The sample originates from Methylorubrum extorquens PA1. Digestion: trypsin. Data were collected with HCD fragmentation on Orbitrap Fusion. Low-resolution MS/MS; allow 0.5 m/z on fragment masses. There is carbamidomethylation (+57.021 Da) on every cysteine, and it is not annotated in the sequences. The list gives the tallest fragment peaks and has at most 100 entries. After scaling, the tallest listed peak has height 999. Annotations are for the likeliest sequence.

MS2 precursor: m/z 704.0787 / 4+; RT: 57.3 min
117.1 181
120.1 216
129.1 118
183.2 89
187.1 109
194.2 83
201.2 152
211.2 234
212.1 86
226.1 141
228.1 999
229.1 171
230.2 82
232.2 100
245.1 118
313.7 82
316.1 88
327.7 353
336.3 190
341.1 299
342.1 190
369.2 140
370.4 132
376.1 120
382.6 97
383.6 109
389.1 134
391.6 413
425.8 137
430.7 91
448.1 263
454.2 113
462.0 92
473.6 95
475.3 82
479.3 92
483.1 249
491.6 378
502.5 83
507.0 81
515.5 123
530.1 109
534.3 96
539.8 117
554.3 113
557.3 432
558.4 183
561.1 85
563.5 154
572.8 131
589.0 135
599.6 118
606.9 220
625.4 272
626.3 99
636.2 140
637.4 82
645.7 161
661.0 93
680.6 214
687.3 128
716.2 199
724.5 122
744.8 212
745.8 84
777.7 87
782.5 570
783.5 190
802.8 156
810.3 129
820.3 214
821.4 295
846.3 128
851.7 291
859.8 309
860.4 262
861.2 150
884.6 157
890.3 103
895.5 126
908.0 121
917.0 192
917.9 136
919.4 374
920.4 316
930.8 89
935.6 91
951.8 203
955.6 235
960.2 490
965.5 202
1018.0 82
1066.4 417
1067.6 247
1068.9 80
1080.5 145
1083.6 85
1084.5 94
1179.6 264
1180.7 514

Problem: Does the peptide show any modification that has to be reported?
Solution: No, none to report.

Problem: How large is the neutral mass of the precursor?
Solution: Take the m/z, subtract 1.00728, multiply what remains by 4, and you get 2812.286 Da.

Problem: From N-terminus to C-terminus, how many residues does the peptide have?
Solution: The peptide has 25 residues.

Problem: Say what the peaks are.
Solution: 782.5 b7, 960.2 y17^2+, 557.3 b5, 391.6 b7^2+, 327.7 b6^2+, 859.8 y15^2+, 625.4 y6, 955.6 y9, 120.1 imm F, 680.6 y12^2+, 744.8 y13^2+, 965.5 b17^2+ or b9-17, 783.5 b7 isotope, 558.4 b5 isotope, 884.6 y8, 1080.5 y19^2+, 369.2 y3, 895.5 b8, 724.5 y7, 554.3 y5, 232.2 y2, 626.3 y6 isotope, 1083.6 y10

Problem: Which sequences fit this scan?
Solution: STRPDPQISLDDEFEQACVAANHGR (99%)